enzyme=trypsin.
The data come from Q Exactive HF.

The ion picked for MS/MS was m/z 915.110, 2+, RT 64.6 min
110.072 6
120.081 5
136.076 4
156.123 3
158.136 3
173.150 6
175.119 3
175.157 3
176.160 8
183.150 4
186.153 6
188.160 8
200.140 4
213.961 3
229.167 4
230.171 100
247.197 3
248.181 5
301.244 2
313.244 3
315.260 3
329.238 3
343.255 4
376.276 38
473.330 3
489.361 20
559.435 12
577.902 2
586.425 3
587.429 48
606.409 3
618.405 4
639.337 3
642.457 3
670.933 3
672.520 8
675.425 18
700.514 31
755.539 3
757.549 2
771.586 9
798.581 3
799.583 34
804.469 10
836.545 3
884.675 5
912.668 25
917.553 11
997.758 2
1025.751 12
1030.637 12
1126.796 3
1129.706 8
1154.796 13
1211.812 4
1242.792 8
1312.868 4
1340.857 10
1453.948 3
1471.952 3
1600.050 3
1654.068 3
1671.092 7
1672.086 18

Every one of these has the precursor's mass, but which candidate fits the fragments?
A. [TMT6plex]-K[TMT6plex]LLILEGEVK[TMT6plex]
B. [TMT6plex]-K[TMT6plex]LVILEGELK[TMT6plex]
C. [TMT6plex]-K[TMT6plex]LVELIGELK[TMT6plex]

The peptide is [TMT6plex]-K[TMT6plex]LVILEGELK[TMT6plex] (B). Ion matches (b and y): 6 for A, 21 for B and 17 for C.

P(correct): 99%
Fragment annotation:
- 230.171: intact tag
- 376.276: y1
- 489.361: y2
- 559.435: a1
- 577.902: b6^2
- 587.429: b1
- 606.409: b7^2
- 618.405: y3
- 670.933: b8^2
- 672.520: a2
- 675.425: y4
- 700.514: b2
- 771.586: a3
- 799.583: b3
- 804.469: y5
- 884.675: a4
- 912.668: b4
- 917.553: y6
- 997.758: a5
- 1025.751: b5
- 1030.637: y7
- 1126.796: a6
- 1129.706: y8
- 1154.796: b6
- 1211.812: b7
- 1242.792: y9
- 1312.868: a8
- 1340.857: b8
- 1453.948: b9